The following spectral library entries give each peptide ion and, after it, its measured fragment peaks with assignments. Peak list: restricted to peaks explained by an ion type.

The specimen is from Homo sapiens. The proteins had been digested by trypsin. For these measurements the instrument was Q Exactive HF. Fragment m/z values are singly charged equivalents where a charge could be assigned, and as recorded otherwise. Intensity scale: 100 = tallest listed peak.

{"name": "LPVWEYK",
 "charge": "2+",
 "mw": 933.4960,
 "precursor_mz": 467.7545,
 "mz": [147.113,159.092,183.149,211.144,310.174,383.206,415.197,421.207,439.218,512.248,625.299,724.367,821.414],
 "height": [40,39,20,17,75,21,13,24,12,23,100,50,20],
 "ion": ["y1","Imm-W","a2","b2","y2","internal PVW","internal VWE","y3-H2O","y3","internal PVWE","y4","y5","y6"]}
Match confidence: 99%